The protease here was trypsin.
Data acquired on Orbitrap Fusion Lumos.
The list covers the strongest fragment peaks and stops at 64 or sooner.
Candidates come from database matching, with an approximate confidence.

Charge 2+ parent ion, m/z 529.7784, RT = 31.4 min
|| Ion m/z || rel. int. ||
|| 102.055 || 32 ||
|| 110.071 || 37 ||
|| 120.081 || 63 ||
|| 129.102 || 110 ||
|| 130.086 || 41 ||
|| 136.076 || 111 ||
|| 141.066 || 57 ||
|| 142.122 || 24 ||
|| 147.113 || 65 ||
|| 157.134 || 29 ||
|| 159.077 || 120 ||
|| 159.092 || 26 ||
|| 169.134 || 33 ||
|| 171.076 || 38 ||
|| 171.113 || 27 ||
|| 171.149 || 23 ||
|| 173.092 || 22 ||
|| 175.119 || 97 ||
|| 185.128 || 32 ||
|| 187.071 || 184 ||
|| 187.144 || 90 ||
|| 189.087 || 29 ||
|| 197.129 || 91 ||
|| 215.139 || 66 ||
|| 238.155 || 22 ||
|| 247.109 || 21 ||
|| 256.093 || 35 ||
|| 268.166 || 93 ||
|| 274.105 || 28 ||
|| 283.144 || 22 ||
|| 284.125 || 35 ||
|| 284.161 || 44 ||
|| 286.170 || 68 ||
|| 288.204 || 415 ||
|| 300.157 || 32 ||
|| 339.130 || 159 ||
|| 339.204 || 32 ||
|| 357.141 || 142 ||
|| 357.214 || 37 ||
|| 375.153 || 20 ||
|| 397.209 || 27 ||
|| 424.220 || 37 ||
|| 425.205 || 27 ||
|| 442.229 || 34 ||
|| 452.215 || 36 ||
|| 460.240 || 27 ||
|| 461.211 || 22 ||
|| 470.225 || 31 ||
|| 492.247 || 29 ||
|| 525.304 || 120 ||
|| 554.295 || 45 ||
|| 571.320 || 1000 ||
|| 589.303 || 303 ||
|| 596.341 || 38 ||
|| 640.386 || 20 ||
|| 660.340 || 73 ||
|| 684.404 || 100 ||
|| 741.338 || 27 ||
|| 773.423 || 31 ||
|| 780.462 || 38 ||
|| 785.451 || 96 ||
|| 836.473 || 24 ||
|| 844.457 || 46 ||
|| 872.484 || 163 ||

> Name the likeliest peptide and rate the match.
  GESTIPADLR [99%]

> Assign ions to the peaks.
| m/z | ion |
|---|---|
| 571.32 | y5 |
| 288.20 | y2 |
| 187.07 | b2 |
| 872.48 | y8 |
| 357.14 | b4-H2O |
| 159.08 | a2 |
| 684.40 | y6 |
| 175.12 | y1 |
| 785.45 | y7 |
| 197.13 | int. TI-H2O |
| 187.14 | int. TI-CO |
| 215.14 | int. TI |
| 554.30 | y5-NH3 |
| 171.08 | int. ST-H2O |
| 284.13 | int. PAD |
| 256.09 | b3-H2O |
| 102.06 | imm(E) |
| 300.16 | int. ADL |
| 470.23 | b5-H2O |
| 189.09 | int. ST |
| 274.11 | b3 |
| 397.21 | int. IPAD |
| 375.15 | b4 |

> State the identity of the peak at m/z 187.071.
The ion b2 accounts for m/z 187.071: the first 2 residues (GE), charge 1+.

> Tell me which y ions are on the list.
y1, y2, y5, y6, y7 and y8.

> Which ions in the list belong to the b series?
b2, b3 and b4.

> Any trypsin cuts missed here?
Zero.